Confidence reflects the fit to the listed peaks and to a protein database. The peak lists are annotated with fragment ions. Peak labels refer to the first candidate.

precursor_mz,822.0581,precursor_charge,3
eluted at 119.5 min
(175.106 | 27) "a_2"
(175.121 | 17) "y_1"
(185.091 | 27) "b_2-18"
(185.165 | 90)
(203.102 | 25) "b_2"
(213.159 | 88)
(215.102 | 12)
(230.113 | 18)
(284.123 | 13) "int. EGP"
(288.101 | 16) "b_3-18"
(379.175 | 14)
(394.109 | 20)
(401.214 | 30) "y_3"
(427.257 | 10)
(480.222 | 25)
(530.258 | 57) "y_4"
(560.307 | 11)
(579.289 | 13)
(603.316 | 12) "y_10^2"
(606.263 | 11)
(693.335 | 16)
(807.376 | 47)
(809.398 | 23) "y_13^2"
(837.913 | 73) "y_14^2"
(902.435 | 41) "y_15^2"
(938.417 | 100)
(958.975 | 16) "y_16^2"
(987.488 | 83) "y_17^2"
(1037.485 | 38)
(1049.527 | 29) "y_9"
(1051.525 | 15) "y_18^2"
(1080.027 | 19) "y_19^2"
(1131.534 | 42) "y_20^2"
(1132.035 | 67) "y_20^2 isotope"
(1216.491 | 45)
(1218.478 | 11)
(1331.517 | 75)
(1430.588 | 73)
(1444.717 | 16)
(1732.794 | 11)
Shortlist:
1) TTCGQGLEGPWERPPPLDEPER | 99%
Mods: none
Backbone bonds with an ion: 13 of 21
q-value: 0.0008
Precursor neutral mass: 2463.152 Da
Residues whose order the peaks leave open: P10-E12, P14-D18, P20-E21

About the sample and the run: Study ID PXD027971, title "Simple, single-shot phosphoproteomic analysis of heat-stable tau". Species in the dataset: Macaca mulatta and Rattus norvegicus. Experimental condition: material: dorsolateral prefrontal cortex; time: 25.3 years of age; age group: aged; extract: heat-stable fraction, total lysate (unenriched). Protein cleavage by trypsin. Instrument for these spectra: Q Exactive.